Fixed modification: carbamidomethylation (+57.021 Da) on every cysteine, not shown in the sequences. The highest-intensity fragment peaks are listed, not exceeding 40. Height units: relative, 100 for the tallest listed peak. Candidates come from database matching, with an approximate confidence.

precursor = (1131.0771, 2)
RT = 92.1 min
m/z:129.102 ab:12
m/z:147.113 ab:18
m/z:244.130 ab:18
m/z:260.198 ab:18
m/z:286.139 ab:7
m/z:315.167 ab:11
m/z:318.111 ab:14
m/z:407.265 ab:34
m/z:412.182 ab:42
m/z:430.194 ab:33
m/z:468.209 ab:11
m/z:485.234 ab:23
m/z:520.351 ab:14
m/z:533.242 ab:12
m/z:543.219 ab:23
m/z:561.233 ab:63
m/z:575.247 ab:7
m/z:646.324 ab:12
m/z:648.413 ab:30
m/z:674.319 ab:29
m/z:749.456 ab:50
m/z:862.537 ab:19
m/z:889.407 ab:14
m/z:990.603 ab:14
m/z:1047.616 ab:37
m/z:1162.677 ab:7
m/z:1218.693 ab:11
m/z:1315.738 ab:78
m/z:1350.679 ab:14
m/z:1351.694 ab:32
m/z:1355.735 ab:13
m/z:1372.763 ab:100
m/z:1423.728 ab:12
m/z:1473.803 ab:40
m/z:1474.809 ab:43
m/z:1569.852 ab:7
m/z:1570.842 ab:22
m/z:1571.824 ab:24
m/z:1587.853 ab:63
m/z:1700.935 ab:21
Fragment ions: y1 at 147.11 | y2 at 260.20 | y3 at 407.27 | y4 at 520.35 | y6 at 648.41 | y7 at 749.46 | y8 at 862.54 | y10 at 990.60 | y11 at 1047.62 | y13 at 1218.69 | y14 at 1315.74 | y15 at 1372.76 | y16 at 1473.80 | y17 at 1587.85 | y18 at 1700.94 | b3 at 244.13 | b4 at 315.17 | b5 at 430.19 | b6 at 561.23 | b7 at 674.32 | b9 at 889.41 | y1-H2O at 129.10 | y15-NH3 at 1355.74 | y17-H2O at 1569.85 | y17-NH3 at 1570.84 | b5-H2O at 412.18 | b6-H2O at 543.22 | a6 at 533.24 | a7 at 646.32 | int. VAD at 286.14 | int. ADM at 318.11 | y16+i at 1474.81
Interpretation: SGVADMINTGPGNGGAITGALFLK
Confidence: probable
Other possibilities: nothing close
Elemental formula: C98H161N27O32S
Calculated mass: 2260.1522 Da
Precursor mass error: -5.5 ppm
Matched intensity: 88%
Backbone bonds with an ion: 18 of 23
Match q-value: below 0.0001
From protein: Leucine aminopeptidase A1, chloroplastic (LAPA1, Q10712)
Residues: 507-530
Neutral mass: 2260.140 Da
Order taken from the database: S1-V3, G12-N13, G15-A16, G19-A20

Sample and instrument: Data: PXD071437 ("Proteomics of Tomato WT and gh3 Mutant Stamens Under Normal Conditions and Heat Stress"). The sample derives from Solanum lycopersicum. Recorded for this sample: strain: Micro-Tom; material: stamens from 10 mm floral buds. Protein cleavage by trypsin. The measurements were made on Q Exactive.